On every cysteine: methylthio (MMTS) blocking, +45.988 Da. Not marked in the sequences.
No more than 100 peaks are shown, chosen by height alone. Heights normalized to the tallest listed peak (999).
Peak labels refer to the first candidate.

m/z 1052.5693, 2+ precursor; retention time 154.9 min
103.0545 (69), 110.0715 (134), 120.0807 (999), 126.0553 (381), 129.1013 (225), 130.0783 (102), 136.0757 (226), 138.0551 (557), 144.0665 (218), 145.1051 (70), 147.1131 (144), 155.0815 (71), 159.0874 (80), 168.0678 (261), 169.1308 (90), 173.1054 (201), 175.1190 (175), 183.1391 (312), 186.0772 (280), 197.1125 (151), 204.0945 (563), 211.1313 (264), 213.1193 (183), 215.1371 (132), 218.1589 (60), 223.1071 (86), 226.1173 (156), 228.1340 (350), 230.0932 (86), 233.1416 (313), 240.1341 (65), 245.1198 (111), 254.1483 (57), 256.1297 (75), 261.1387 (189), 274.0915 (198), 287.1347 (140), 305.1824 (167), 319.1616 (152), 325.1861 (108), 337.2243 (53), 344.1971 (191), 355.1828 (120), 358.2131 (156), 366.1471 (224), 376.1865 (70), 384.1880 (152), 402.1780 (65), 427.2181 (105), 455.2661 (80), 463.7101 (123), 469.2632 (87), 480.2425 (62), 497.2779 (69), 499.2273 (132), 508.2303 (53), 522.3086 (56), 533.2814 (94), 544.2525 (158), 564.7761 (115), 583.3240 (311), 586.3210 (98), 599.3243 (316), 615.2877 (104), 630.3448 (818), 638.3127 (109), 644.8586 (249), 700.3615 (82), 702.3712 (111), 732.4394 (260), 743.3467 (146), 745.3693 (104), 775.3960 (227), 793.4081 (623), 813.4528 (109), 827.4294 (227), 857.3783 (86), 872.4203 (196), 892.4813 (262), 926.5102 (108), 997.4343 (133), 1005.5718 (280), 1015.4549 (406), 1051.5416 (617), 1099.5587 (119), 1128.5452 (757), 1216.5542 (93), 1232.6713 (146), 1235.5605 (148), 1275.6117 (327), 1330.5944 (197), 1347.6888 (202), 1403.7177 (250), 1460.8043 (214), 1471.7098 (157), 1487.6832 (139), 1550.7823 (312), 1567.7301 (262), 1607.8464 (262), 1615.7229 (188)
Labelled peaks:
y1: 147.11
y3: 319.16
y6: 630.34
y7: 793.41
y8: 892.48
y9: 1005.57
y11: 1232.67
y12: 1347.69
y13: 1460.80
y14: 1607.85
b3: 287.13
b4: 384.19
b5: 497.28
b10: 1099.56
y1-H2O: 129.10
y7-H2O: 775.40
b2-H2O: 155.08
b5-NH3: 480.24
int(NPI): 325.19
int(PIF): 358.21
int(FLD): 376.19
int(PTLD): 427.22
int(PIFLD): 586.32
int(PIFLDN): 700.36
imm F: 120.08
imm Y: 136.08
Interpretation: TANPIFLDNIIVYPTLDGK (99%)
Modified residues: none
Precursor mass error: -0.6 ppm
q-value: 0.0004
Measured neutral mass: 2103.124 Da

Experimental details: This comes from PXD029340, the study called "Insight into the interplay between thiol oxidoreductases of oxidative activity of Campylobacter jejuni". Source organism: Campylobacter jejuni subsp. jejuni 81116. Sample details: strain: 81116; genome: CP000814; material: cells; extract: periplasmic proteins (osmotic shock, TCA precipitation); medium: BHI with 5% fetal bovine serum; time: 16-18 h; setting: microaerobic, 37 °C. The protein sample was treated with trypsin for digestion. For these measurements the instrument was Q Exactive.